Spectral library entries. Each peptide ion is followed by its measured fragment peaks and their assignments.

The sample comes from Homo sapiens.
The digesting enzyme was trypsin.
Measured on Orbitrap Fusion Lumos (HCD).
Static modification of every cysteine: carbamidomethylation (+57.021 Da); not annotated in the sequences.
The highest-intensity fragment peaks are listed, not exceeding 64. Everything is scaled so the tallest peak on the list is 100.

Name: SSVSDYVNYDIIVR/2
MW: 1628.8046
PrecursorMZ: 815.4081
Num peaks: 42
135.13 10
157.06 11 b2-H2O+
175.07 13 b2+
220.46 13
223.60 12
227.10 22
238.56 11
256.13 40 b3-H2O+
258.11 13
276.13 36
298.14 16
299.06 19
323.49 13
355.07 63
373.17 14
386.10 47
387.27 17 y3+
439.13 16
457.14 53
458.19 22 b5-H2O+
460.58 14
549.26 17
589.39 13
603.24 18
604.61 15
615.38 38 y5+
621.25 28 b6-H2O+
728.36 16
778.44 25 y6+
785.44 14
892.48 100 y7+
949.47 28
991.55 92 y8+
1036.48 24
1042.42 21
1100.54 18
1154.61 67 y9+
1269.64 51 y10+
1304.86 18
1336.74 17
1340.64 17
1356.67 99 y11+
Confidence in the match: 99%